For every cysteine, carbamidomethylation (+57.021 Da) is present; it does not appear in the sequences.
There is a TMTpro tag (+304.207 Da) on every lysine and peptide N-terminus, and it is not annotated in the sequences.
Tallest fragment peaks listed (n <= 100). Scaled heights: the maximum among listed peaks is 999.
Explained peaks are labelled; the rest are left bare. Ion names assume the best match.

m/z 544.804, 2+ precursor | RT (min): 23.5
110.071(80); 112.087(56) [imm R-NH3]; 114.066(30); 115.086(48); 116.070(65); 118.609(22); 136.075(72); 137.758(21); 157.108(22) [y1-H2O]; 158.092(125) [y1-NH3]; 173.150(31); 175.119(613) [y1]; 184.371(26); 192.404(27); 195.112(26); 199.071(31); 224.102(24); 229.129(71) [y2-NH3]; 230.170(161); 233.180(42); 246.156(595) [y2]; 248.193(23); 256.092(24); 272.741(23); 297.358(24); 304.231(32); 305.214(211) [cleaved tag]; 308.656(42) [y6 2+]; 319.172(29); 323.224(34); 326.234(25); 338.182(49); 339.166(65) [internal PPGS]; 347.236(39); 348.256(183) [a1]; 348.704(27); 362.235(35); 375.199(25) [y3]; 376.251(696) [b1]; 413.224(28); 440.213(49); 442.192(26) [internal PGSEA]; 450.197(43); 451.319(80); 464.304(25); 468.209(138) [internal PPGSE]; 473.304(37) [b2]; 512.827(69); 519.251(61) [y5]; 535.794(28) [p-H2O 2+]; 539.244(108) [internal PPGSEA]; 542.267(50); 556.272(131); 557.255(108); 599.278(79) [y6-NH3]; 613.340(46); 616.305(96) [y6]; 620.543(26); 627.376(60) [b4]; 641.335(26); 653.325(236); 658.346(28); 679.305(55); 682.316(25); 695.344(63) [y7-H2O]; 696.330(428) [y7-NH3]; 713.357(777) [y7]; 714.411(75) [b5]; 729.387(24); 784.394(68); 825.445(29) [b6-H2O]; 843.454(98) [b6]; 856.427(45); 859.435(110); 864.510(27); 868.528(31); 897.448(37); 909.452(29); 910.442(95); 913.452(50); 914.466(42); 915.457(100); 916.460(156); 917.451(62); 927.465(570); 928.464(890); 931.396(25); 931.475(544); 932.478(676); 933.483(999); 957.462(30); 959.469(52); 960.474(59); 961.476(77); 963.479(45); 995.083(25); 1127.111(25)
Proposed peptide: APPGSEAR
Estimated confidence: 0.99
Elemental formula: C40[13C]7H78N12[15N]2O15
Theoretical neutral mass: 1087.5947 Da
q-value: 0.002
Protein's organism: Homo sapiens
Observed mass: 1087.593 Da
Stretches of unproven order: none

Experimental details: The material is from Homo sapiens. Protein cleavage by trypsin. The instrument was Orbitrap Exploris 480, and the fragmentation method was HCD.